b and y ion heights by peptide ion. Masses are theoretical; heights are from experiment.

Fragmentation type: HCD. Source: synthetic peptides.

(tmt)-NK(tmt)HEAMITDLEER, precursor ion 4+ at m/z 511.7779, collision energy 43
(175.12 : 34) <y1>; (280.18 : 20) <b3^3>; (304.16 : 33) <y2>; (323.20 : 66) <b4^3>; (344.21 : 4) <b1>
(346.87 : 43) <b5^3>; (351.24 : 49) <b2^2>; (419.77 : 93) <b3^2>; (433.20 : 13) <y3>; (484.29 : 100) <b4^2>
(519.81 : 82) <b5^2>; (546.29 : 34) <y4>; (585.33 : 21) <b6^2>; (641.87 : 2) <b7^2>; (661.32 : 18) <y5>
(701.47 : 1) <b2>; (749.91 : 1) <b9^2>; (762.36 : 22) <y6>; (875.45 : 6) <y7>; (1006.49 : 2) <y8>

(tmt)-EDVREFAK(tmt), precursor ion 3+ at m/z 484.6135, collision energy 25
(365.21 : 2) <b4^2>; (376.28 : 2) <y1>; (447.31 : 2) <y2>; (474.24 : 54) <b2>; (489.80 : 100) <y6^2>
(594.38 : 2) <y3>; (723.42 : 2) <y4>

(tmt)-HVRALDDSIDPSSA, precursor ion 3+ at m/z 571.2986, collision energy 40
(177.09 : 24) <y2>; (264.12 : 2) <y3>; (311.70 : 3) <b3^2>; (347.22 : 2) <b4^2>; (361.17 : 7) <y4>
(367.23 : 4) <b1>; (403.76 : 3) <b5^2>; (461.28 : 23) <b6^2>; (466.30 : 3) <b2>; (518.79 : 54) <b7^2>
(562.31 : 42) <b8^2>; (618.85 : 10) <b9^2>; (676.36 : 100) <b10^2>; (724.89 : 2) <b11^2>; (768.40 : 2) <b12^2>
(921.55 : 2) <b6>; (1036.57 : 5) <b7>; (1123.61 : 5) <b8>; (1351.72 : 4) <b10>

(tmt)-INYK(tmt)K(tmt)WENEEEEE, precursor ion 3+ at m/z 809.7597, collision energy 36
(148.06 : 88) <y1>; (277.10 : 15) <y2>; (343.25 : 100) <b1>; (457.30 : 48) <b2>; (489.31 : 30) <b4^2>
(620.36 : 18) <b3>; (667.94 : 45) <b5^2>; (825.50 : 45) <b7^2>; (882.52 : 42) <b8^2>; (947.05 : 36) <b9^2>
(1011.57 : 42) <b10^2>; (1043.01 : 39) <y12^2>; (1076.09 : 36) <b11^2>; (1140.61 : 12) <b12^2>

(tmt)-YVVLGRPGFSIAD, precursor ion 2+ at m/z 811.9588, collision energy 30
(205.08 : 4) <y2>; (393.23 : 59) <b1>; (459.29 : 26) <b6^2>; (492.30 : 52) <b2>; (536.33 : 5) <b8^2>
(591.37 : 36) <b3>; (653.38 : 23) <b10^2>; (704.45 : 31) <b4>; (706.34 : 30) <y7>; (709.92 : 46) <b11^2>
(745.44 : 100) <b12^2>; (761.48 : 9) <b5>; (917.58 : 19) <b6>; (919.46 : 30) <y9>; (1032.55 : 26) <y10>
(1131.62 : 37) <y11>; (1230.68 : 45) <y12>

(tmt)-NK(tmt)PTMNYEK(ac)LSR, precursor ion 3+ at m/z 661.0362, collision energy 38
(175.12 : 83) <y1>; (262.15 : 21) <y2>; (344.21 : 55) <b1>; (351.24 : 100) <b2^2>; (375.24 : 17) <y3>
(399.77 : 11) <b3^2>; (450.29 : 40) <b4^2>; (476.25 : 6) <y7^2>; (515.81 : 32) <b5^2>; (545.34 : 68) <y4>
(572.83 : 83) <b6^2>; (654.36 : 60) <b7^2>; (674.38 : 26) <y5>; (701.47 : 15) <b2>; (718.88 : 97) <b8^2>
(803.94 : 61) <b9^2>; (819.45 : 55) <y11^2>; (837.45 : 30) <y6>; (860.48 : 13) <b10^2>; (903.99 : 46) <b11^2>
(951.49 : 38) <y7>; (1082.53 : 23) <y8>; (1144.65 : 7) <b6>; (1183.58 : 10) <y9>; (1280.63 : 84) <y10>

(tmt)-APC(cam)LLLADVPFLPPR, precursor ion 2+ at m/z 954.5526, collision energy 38
(175.12 : 10) <y1>; (272.17 : 5) <y2>; (301.21 : 97) <b1>; (369.22 : 45) <y3>; (398.26 : 3) <b2>
(482.31 : 6) <y4>; (558.29 : 12) <b3>; (629.38 : 1) <y5>; (671.37 : 19) <b4>; (726.43 : 23) <y6>
(784.46 : 22) <b5>; (804.45 : 1) <y14^2>; (825.50 : 100) <y7>; (897.54 : 11) <b6>; (940.53 : 8) <y8>
(968.58 : 5) <b7>; (1011.56 : 13) <y9>; (1083.61 : 28) <b8>; (1124.65 : 12) <y10>; (1182.68 : 10) <b9>
(1237.73 : 9) <y11>; (1350.81 : 4) <y12>; (1426.80 : 2) <b11>; (1510.85 : 2) <y13>; (1539.88 : 2) <b12>
(1607.90 : 23) <y14>

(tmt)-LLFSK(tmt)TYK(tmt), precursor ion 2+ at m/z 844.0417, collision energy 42
(343.25 : 100) <b1>; (376.28 : 50) <y1>; (456.34 : 63) <b2>; (539.34 : 25) <y2>; (603.41 : 31) <b3>
(616.38 : 6) <y6^2>; (640.39 : 24) <y3>; (672.92 : 4) <y7^2>; (690.44 : 16) <b4>; (997.64 : 6) <y4>
(1047.70 : 11) <b5>; (1084.68 : 15) <y5>; (1148.74 : 8) <b6>; (1231.75 : 11) <y6>; (1344.83 : 10) <y7>

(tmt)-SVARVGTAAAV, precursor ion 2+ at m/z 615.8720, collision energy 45
(118.09 : 62) <y1>; (189.12 : 84) <y2>; (260.16 : 5) <y3>; (317.20 : 75) <b1>; (371.74 : 4) <b5^2>
(400.25 : 7) <b6^2>; (416.27 : 100) <b2>; (450.78 : 35) <b7^2>; (486.30 : 67) <b8^2>; (487.31 : 78) <b3>
(521.81 : 42) <b9^2>; (557.33 : 18) <b10^2>; (588.34 : 4) <y7>; (643.41 : 7) <b4>; (744.44 : 9) <y8>
(815.47 : 20) <y9>; (900.55 : 7) <b7>; (914.54 : 15) <y10>; (971.58 : 7) <b8>; (1042.62 : 5) <b9>

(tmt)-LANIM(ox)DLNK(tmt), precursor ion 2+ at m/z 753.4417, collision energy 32
(343.25 : 87) <b1>; (376.28 : 46) <y1>; (414.29 : 58) <b2>; (490.32 : 36) <y2>; (528.33 : 72) <b3>
(603.40 : 100) <y3>; (641.42 : 46) <b4>; (718.43 : 29) <y4>; (788.45 : 4) <b5>; (865.47 : 10) <y5>
(903.48 : 19) <b6>; (978.55 : 4) <y6>; (1016.56 : 4) <b7>; (1092.59 : 7) <y7>; (1130.61 : 4) <b8>
(1163.63 : 9) <y8>

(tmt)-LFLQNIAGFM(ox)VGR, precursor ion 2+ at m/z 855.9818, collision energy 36
(175.12 : 26) <y1>; (232.14 : 11) <y2>; (331.21 : 12) <y3>; (343.25 : 100) <b1>; (478.24 : 2) <y4>
(490.32 : 79) <b2>; (603.41 : 38) <b3>; (682.33 : 3) <y6>; (731.47 : 32) <b4>; (753.37 : 6) <y7>
(845.51 : 45) <b5>; (866.46 : 3) <y8>; (958.59 : 20) <b6>; (980.50 : 3) <y9>; (1029.63 : 14) <b7>
(1086.65 : 18) <b8>; (1108.56 : 3) <y10>; (1221.64 : 3) <y11>; (1233.72 : 5) <b9>

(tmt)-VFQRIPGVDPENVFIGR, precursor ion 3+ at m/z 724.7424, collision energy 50
(173.12 : 4) <y3^2>; (175.12 : 63) <y1>; (232.14 : 23) <y2>; (329.24 : 100) <b1>; (345.22 : 14) <y3>
(380.74 : 24) <b4^2>; (437.28 : 2) <b5^2>; (476.31 : 58) <b2>; (485.81 : 1) <b6^2>; (492.29 : 15) <y4>
(514.32 : 9) <b7^2>; (563.85 : 5) <b8^2>; (591.36 : 8) <y5>; (604.37 : 35) <b3>; (621.36 : 66) <b9^2>
(669.89 : 2) <b10^2>; (705.40 : 15) <y6>; (734.41 : 3) <b11^2>; (760.47 : 6) <b4>; (791.43 : 2) <b12^2>
(834.45 : 4) <y7>; (873.55 : 2) <b5>; (914.50 : 11) <b14^2>; (931.50 : 47) <y8>; (1027.62 : 2) <b7>
(1241.72 : 6) <b9>; (1299.67 : 1) <y12>

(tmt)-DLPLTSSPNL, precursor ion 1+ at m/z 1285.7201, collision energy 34
(246.14 : 3) <y2>; (343.20 : 20) <y3>; (345.20 : 95) <b1>; (430.23 : 4) <y4>; (458.28 : 100) <b2>
(555.33 : 31) <b3>; (668.42 : 44) <b4>; (769.47 : 32) <b5>; (856.50 : 24) <b6>; (941.53 : 1) <y9>
(943.53 : 22) <b7>; (1154.63 : 3) <b9>